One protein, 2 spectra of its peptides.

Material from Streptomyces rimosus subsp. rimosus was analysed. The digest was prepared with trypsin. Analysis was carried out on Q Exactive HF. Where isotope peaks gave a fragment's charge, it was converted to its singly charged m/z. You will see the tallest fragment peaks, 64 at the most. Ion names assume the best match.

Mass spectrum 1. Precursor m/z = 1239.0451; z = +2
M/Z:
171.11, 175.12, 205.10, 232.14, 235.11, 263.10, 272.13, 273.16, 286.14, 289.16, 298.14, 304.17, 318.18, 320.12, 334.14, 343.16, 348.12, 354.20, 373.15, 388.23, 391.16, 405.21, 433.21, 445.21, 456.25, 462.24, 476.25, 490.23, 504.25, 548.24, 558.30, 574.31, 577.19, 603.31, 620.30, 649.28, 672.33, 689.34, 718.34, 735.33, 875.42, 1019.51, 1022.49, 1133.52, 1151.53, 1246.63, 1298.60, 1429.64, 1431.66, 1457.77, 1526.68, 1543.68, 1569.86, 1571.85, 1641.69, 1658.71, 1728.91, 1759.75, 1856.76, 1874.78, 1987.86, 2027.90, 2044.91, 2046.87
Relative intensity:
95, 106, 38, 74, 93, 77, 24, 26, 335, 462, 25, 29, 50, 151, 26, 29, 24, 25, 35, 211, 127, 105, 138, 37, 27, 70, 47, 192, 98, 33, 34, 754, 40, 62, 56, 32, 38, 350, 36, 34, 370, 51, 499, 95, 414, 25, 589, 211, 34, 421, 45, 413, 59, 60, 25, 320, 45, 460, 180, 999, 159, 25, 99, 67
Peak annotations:
175.12: y_1
232.14: y_2
289.16: y_3
388.23: y_4
574.31: y_5
689.34: y_6
875.42: y_7
1022.49: y_8
1151.53: y_9
1298.60: y_10
1429.64: y_11
1543.68: y_12
1658.71: y_13
1759.75: y_14
1874.78: y_15
1987.86: y_16
171.11: b_2
286.14: b_3
433.21: b_4
490.23: b_5
603.31: b_6
718.34: b_7
272.13: y_3-17
1133.52: y_9-18
1641.69: y_13-17
1856.76: y_15-18
405.21: a_4
462.24: a_5
205.10: FG internal
235.11: DF-28 internal
263.10: DF internal
318.18: FGI internal
320.12: DFG internal
334.14: ADF internal
391.16: ADFG internal
Proposed peptide: VADFGIDTDNMFEFWDWVGGR
Confidence in the match: firm
Not ruled out: n/a

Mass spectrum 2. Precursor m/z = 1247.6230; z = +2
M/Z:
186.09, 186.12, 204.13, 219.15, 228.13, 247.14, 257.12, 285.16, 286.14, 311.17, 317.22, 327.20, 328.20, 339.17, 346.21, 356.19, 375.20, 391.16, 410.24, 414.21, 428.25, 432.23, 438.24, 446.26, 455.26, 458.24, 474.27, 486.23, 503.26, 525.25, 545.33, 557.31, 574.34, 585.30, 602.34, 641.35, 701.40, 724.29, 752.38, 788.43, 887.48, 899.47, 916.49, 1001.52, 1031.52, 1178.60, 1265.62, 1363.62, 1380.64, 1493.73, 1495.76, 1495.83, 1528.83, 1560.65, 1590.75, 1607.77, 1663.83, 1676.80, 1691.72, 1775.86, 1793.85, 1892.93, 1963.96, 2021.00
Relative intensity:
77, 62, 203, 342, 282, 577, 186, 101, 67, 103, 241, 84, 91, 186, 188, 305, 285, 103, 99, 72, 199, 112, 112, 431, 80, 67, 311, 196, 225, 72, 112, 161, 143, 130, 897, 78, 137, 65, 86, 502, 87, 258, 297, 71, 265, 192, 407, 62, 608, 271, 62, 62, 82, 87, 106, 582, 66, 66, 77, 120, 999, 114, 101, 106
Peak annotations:
204.13: y_2
317.22: y_3
446.26: y_4
545.33: y_5
788.43: y_7
916.49: y_8
1031.52: y_9
1178.60: y_10
1265.62: y_11
1380.64: y_12
1493.73: y_13
1607.77: y_14
1793.85: y_15
1963.96: y_17
2021.00: y_18
247.14: b_2
346.21: b_3
474.27: b_4
701.40: b_7
887.48: b_8
1001.52: b_9
186.12: y_2-18
428.25: y_4-18
899.47: y_8-17
1363.62: y_12-17
1590.75: y_14-17
1775.86: y_15-18
328.20: b_3-18
585.30: b_6-17
219.15: a_2
186.09: QG internal
228.13: VQ internal
257.12: QGA internal
285.16: VQG internal
286.14: GVE internal
356.19: VQGA internal
375.20: FVQ internal
391.16: FDQ internal
414.21: WNI internal
432.23: FVQG internal
Proposed peptide: VFVQGAVWNIDSFDQWGVELGK
Confidence in the match: firm
Not ruled out: n/a

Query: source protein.
Glucose-6-phosphate isomerase (pgi, A0ABY3Z9F7).

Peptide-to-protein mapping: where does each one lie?
VADFGIDTDNMFEFWDWVGGR (253-273), VFVQGAVWNIDSFDQWGVELGK (492-513).

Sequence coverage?
Of 549 residues, they cover 43 (8%).